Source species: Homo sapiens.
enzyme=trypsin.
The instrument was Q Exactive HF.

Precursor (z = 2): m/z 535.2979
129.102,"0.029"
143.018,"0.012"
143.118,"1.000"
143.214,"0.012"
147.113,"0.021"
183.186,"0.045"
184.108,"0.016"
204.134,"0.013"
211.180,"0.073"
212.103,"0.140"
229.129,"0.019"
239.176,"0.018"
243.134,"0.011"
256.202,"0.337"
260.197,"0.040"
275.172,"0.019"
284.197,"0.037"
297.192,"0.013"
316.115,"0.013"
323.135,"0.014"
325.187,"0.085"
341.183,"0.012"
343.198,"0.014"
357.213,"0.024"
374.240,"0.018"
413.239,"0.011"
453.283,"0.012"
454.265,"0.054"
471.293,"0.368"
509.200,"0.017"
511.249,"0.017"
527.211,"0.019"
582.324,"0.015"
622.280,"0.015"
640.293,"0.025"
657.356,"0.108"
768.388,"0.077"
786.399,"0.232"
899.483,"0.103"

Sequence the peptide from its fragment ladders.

At charge 2+, a precursor m/z of 535.2979 gives a neutral mass of 1068.581 Da.

Reading from the C-terminal end, the y series starts at water plus a proton (19.018):
y1 147.113: +128.095 = K
y2 260.197: +113.084 = L/I
y3 374.240: +114.043 = N
y4 471.293: +97.053 = P
y? 657.356: +186.063 = possibly W, or A + D, or E + G (order not shown)
y? 786.399: +129.043 = E
y? 899.483: +113.084 = L/I
Subtracting the last y ion from MH+: 170.11 = L/I with the terminal +57.02

b ions in order from the N-terminus, measured from a proton (1.007):
b? 284.197: +283.190 = an unread stretch
b? 413.239: +129.042 = E

From these steps alone: [Carbamidomethyl]-LLE<gap 186.063>PNLK. Each L may be isoleucine.

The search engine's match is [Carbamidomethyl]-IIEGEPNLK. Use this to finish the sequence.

GE accounts for the 186.063 gap (calc. 186.064).
Total: 1068.582 Da calculated, 1068.581 Da from the precursor.

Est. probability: 0.90
Fragment assignments:
147.11 → y1+
260.20 → y2+
374.24 → y3+
471.29 → y4+
657.36 → y6+
786.40 → y7+
899.48 → y8+
284.20 → b2+
413.24 → b3+
129.10 → y1-H2O+
357.21 → y3-NH3+
453.28 → y4-H2O+
454.27 → y4-NH3+
582.32 → y5-H2O+
768.39 → y7-H2O+
143.12 → a1+
256.20 → a2+
184.11 → int. PN-CO
212.10 → int. PN
243.13 → int. IE
316.12 → int. EGE
325.19 → int. PNL